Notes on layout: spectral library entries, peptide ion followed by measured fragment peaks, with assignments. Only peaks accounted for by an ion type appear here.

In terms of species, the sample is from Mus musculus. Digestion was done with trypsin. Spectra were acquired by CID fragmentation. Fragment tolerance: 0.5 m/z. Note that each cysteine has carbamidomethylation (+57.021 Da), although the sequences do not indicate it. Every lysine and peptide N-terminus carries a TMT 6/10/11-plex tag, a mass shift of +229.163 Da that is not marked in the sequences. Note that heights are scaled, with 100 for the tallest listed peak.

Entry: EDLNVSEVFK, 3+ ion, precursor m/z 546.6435
376.2 73 y1
377.2 6 y1 M+1
400.6 27 b5^2
419.7 6 y5^2
499.6 55 b7-H2O^2
508.7 25 b7^2
523.1 94 y2
524.1 15 y2 M+1
558.3 100 b8^2
622.2 16 y3
631.8 70 b9^2
701.2 4 b4
800.1 12 b5
801.0 3 b5 M+1
887.2 3 b6
1016.4 19 b7
Estimated confidence: 99%

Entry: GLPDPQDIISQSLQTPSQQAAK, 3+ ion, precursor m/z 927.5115
376.2 7 y1
400.1 3 b2
447.1 6 y2
448.0 2 y2 M+1
479.8 10 y7^2
518.4 7 y3
590.0 16 b9^2
612.2 6 b4
613.1 2 b4 M+1
646.2 4 y4
694.3 2 y11^2
732.3 13 b12-H2O^2 or b12-NH3^2
788.5 24 b13-H2O^2
861.8 9 b14^2
902.9 12 b15-H2O^2
912.1 100 b15^2
958.3 39 y7
959.3 30 y7 M+1
1059.2 17 y8 or b18-H2O^2
1065.3 6 b8
1066.3 2 b8 M+1
1178.5 6 b9
1187.6 6 y9
1188.6 4 y9 M+1
1721.6 3 b14
Estimated confidence: 99%

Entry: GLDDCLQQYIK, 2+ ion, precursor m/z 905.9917
287.2 6 b1
372.3 6 a2
376.2 50 y1
377.3 14 y1 M+1
400.3 10 b2
489.4 21 y2
515.3 78 b3
516.2 30 b3 M+1
630.2 100 b4
631.2 53 b4 M+1
652.2 27 y3
780.4 17 y4
790.3 19 b5
891.5 19 y5-NH3
892.4 10 y5-NH3 M+1
1021.5 8 y6
1031.3 17 b7
1159.3 12 b8
1181.6 46 y7
1296.6 31 y8
1322.5 12 b9
1411.6 4 y9
1435.6 14 b10
Estimated confidence: 99%

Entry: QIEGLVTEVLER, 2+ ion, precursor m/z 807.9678
330.1 8 a1
358.2 36 b1
471.1 19 b2
516.2 25 y4
517.0 6 y4 M+1
600.2 45 b3
645.2 10 y5
657.3 9 b4
746.2 12 y6
753.3 9 b5-NH3
770.2 35 b5
771.1 7 b5 M+1
798.9 100 precursor-H2O^2
845.2 18 y7
869.2 22 b6
970.5 6 b7
1015.4 54 y9
1099.4 26 b8
1144.4 49 y10
1198.4 16 b9
1257.4 34 y11
1258.4 15 y11 M+1
1440.6 25 b11
1441.5 8 b11 M+1
Estimated confidence: 99%

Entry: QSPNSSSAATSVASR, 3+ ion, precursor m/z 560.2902
262.2 12 y2
333.3 15 y3
432.3 14 y4
433.2 2 y4 M+1
450.3 14 b7-H2O^2
459.3 3 b7^2
485.8 33 b8-H2O^2
494.9 11 b8^2
519.3 13 y5
520.2 1 y5 M+1
521.5 2 b9-H2O^2
530.3 29 b9^2
542.5 17 b3
554.3 100 precursor-H2O^3
572.0 3 b10-H2O^2
580.8 21 b10^2
615.3 23 b11-H2O^2
620.3 16 y6
621.3 2 y6 M+1
624.3 5 b11^2
664.9 32 b12-H2O^2
673.8 13 b12^2
691.5 18 y7
709.4 42 b13^2
752.9 10 b14^2
762.4 7 y8
849.4 2 y9
Estimated confidence: 99%